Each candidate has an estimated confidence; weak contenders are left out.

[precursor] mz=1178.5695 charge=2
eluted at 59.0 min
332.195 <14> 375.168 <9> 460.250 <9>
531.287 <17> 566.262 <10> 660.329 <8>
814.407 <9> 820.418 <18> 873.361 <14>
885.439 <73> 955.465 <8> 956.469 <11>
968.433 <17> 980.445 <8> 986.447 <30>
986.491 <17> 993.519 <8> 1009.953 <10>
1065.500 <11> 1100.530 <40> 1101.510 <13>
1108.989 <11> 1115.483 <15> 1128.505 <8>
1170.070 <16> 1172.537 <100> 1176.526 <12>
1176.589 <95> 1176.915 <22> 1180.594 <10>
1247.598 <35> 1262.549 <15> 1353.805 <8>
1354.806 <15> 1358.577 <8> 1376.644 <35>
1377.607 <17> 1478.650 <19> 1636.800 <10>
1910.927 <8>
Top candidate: C[Carbamidomethyl]LTAPSAIEGEC[Carbamidomethyl]GFLAANLYAK
Posterior probability: 60%
Next best: something unlisted (40%)
Marked peaks: 375.168 b3+ | 814.407 b8+ | 1170.070 prec-NH3++ | 1910.927 y18+

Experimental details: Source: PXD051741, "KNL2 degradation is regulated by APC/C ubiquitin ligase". The sample material stems from Arabidopsis thaliana. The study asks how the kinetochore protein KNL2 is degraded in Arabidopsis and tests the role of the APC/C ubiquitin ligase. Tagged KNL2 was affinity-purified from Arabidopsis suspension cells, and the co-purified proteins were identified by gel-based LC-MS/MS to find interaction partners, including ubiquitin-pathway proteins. Sample conditions: extract: IgG bead affinity purification, in-gel tryptic digest. The proteins were cleaved with trypsin. Instrument for these spectra: maXis.